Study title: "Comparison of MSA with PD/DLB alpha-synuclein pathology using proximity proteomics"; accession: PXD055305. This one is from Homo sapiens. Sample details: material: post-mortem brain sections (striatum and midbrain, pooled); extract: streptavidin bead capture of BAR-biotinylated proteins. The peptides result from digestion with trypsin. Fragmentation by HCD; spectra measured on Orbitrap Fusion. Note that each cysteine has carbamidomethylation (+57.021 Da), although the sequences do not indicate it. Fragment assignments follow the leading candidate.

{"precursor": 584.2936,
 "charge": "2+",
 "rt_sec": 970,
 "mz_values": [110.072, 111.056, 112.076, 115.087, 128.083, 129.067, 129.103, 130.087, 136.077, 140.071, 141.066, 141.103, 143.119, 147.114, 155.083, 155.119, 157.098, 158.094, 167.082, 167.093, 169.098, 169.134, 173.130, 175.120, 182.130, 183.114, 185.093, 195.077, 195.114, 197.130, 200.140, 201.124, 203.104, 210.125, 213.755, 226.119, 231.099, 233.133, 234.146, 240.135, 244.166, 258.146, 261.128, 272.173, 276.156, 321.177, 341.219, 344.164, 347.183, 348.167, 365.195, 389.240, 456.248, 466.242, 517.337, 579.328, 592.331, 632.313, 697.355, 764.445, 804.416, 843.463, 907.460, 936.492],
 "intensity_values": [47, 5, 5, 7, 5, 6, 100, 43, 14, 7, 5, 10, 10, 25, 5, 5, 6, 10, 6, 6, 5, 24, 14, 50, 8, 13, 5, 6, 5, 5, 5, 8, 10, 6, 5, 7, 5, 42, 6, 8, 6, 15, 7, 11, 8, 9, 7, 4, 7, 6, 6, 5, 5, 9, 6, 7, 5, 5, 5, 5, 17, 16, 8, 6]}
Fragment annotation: 147.114 y1 +K, 276.156 y2 +E, 389.240 y3 +L, 517.337 y4 +K, 907.460 y7 +M[Oxidation]QD, 261.128 b2 +M[Oxidation]I, 129.103 y1-H2O, 130.087 y1-NH3, 258.146 y2-H2O, 843.463 y7-CH4SO, 197.130 b2-CH4SO, 344.164 b3-CH4SO, 233.133 a2
Best match: M[Oxidation]IM[Oxidation]QDKLEK (secure, 99%)
Elemental formula: C48H86N12O17S2 | Monoisotopic mass: 1166.5675 Da | Intensity explained: 38% | Bonds covered: 5 of 8 | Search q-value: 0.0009 | Residues the ladder does not order: M1-I2, M3-D5